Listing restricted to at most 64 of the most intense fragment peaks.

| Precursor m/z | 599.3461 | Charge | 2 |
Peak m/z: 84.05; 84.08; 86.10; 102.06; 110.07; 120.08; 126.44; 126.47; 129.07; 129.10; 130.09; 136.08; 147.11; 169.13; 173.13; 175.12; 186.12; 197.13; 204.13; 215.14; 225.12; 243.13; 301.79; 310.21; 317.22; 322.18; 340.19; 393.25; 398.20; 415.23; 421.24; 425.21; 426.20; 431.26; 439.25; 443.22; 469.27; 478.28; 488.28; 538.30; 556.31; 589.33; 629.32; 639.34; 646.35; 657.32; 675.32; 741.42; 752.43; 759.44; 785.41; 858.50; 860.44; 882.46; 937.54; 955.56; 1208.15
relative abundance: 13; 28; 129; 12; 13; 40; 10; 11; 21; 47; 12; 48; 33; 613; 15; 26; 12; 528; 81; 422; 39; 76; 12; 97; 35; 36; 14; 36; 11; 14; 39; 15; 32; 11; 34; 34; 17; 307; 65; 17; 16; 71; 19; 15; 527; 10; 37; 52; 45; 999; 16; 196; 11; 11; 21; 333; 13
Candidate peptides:
#1 EIPVLGTGNIGK [99%]
Mods: none; Elemental formula: C53H92N14O17; Intensity explained: 90%; Cleavages seen: 10 of 11; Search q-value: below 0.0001; Organism: Sordaria macrospora; Measured neutral mass: 1196.678 Da; Order taken from the database: E1-I2
Fragment assignments:
imm(E-18) 84.05
imm(K-17) 84.08
imm(L/I) 86.10
a1 102.06
y1-18 129.10
y1-17 130.09
y1 147.11
int. PV-28 169.13
y2-18 186.12
int. PV 197.13
y2 204.13
a2 215.14
b2-18 225.12
b2 243.13
int. IPV 310.21
y3 317.22
b3-18 322.18
b3 340.19
b4-18 421.24
y4 431.26
b4 439.25
y10-18^2 469.27
y10^2 478.28
y5 488.28
y6 589.33
y7 646.35
y8-18 741.42
y8 759.44
y9 858.50
y10-18 937.54
y10 955.56

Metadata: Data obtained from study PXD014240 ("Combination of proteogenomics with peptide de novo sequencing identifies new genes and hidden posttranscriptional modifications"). Organism(s): Sordaria macrospora. Sample details: strain: R19027 (wild type); genotype: wild type; genome: PRJNA391581; material: mycelium; time: 7 days; medium: BMM liquid medium; method: trypsin digestion, pH 8. The peptides come from proteins digested with trypsin.